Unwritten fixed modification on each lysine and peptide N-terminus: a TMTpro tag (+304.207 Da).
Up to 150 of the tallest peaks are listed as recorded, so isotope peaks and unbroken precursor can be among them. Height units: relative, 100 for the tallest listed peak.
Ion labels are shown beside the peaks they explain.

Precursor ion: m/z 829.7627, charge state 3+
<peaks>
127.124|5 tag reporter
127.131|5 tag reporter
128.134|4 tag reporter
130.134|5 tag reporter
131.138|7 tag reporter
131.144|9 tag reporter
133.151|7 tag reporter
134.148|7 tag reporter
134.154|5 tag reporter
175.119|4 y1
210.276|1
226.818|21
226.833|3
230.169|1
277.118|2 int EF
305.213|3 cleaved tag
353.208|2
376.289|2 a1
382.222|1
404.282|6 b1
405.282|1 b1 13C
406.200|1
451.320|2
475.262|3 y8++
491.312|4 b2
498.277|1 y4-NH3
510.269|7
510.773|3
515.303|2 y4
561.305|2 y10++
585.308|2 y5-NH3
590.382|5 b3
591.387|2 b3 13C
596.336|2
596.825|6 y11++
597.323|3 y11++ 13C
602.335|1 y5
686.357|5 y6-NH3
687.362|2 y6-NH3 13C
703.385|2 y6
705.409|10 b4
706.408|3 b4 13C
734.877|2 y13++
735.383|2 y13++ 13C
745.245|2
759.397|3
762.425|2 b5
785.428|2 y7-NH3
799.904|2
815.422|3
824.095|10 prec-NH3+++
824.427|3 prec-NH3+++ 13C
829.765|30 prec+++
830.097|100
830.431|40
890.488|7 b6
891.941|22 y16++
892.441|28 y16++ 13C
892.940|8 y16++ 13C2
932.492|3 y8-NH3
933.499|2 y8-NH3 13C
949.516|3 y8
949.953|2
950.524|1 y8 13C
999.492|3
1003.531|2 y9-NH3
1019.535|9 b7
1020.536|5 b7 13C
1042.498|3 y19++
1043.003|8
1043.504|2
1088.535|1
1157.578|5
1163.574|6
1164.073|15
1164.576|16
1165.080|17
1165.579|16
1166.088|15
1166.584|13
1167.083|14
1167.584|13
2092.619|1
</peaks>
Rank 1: VSVDGQEFEATAFVTSPSRR - very high
Modifications: only the fixed ones
Molecular formula: C102[13C]7H172N28[15N]2O36
Monoisotopic mass: 2486.2726 Da
Share of listed intensity explained: 44%
Bond coverage: 14 of 19
From protein: Gamma-glutamylcyclotransferase (Bd1350, Q6MNB0)
Position in protein: 119-138
Protein's organism: Bdellovibrio bacteriovorus
Residues whose order the peaks leave open: F8-E9, T11-A12, F13-V14, P17-R19

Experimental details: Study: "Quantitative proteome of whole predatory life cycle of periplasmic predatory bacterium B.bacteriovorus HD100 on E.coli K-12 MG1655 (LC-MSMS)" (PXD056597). Sample species: Bdellovibrio bacteriovorus HD100. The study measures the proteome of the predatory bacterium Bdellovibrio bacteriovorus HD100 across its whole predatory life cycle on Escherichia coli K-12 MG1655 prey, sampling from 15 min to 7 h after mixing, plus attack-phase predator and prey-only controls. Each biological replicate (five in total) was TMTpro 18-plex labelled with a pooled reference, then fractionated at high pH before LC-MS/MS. Sample conditions: strain: HD100 and K-12 MG1655; material: cell pellet; genotype: wild type; medium: Ca/HEPES buffer. Digestion enzyme: trypsin. The experiment used Orbitrap Fusion Lumos as its mass spectrometer.